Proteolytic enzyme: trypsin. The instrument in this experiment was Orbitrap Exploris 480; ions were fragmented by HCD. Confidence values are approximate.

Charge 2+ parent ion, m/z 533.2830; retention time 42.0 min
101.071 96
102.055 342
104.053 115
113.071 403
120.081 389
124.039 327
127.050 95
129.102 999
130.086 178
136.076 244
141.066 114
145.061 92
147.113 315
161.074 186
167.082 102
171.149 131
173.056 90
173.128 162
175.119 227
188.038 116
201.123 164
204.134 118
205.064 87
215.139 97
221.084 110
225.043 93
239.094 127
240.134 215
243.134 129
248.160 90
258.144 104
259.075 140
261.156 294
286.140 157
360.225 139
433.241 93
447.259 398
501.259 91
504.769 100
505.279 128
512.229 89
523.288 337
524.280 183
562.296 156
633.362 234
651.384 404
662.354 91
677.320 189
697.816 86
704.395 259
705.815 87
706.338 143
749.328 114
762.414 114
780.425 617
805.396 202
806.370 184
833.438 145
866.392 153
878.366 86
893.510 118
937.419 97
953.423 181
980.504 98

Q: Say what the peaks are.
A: 102.055: immonium E, 129.102: y1-H2O, 130.086: y1-NH3, 136.076: immonium Y, 145.061: a2, 147.113: y1, 173.056: b2, 204.134: y2, 258.144: a3, 261.156: y3, 286.140: b3, 360.225: y4, 447.259: y8^2, 504.769: y9^2, 523.288: y5, 524.280: parent-H2O^2, 651.384: y6, 706.338: b6, 762.414: y7-H2O, 780.425: y7, 893.510: y8

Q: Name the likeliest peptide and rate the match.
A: GDIEKYVGGK
Conf.: 99%
Probably co-isolated: EM[Oxidation]TNKFEAVTNATK (3+), giving 248.160: y2, 433.241: y4, 704.395: y7, 833.438: y8, 980.504: y9